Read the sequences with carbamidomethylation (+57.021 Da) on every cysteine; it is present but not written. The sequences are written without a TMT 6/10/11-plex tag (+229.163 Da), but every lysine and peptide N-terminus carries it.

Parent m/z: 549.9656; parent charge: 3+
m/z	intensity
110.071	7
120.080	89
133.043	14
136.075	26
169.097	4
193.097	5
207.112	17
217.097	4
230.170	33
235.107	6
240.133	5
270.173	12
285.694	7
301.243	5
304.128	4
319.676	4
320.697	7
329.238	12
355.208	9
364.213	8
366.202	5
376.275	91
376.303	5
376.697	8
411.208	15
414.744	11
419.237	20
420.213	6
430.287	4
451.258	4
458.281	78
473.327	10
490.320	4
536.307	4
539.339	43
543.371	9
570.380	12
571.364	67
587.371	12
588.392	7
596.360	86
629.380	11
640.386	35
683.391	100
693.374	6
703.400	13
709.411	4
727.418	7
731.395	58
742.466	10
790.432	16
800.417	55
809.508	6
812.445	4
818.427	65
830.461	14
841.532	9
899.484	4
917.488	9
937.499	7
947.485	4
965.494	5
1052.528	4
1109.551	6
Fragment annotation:
376.275,y1 +K
539.339,y2 +Y
270.173,y2²⁺
596.360,y3 +G
683.391,y4 +S
830.461,y5 +F
917.488,y6 +S
329.238,b1 +V
458.281,b2 +E
571.364,b3 +L
731.395,b4 +C
818.427,b5 +S
965.494,b6 +F
1052.528,b7 +S
1109.551,b8 +G
812.445,y5-H2O
899.484,y6-H2O
800.417,b5-H2O
947.485,b6-H2O
301.243,a1
430.287,a2
543.371,a3
703.400,a4
790.432,a5
937.499,a6
207.112,int SF-CO
217.097,int SF-H2O
235.107,int SF
120.080,F immonium
133.043,C(cam) immonium
136.075,Y immonium
230.170,cleaved tag
Suggested sequence: VELCSFSGYK [99%]
Chemical formula: C69[13C]8H120N14[15N]2O21S
Precursor error: +0.4 ppm
Backbone bonds with an ion: 9 of 9
Residues the ladder does not order: none

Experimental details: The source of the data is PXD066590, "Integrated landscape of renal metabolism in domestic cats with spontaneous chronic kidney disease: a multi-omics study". The sample is from Felis catus. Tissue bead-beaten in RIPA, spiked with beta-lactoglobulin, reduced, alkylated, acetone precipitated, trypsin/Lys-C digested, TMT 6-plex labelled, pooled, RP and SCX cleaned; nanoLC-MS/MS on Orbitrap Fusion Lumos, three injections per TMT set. Sample details: material: kidney medulla. Proteolytic enzyme: trypsin. MS used: Orbitrap Fusion Lumos.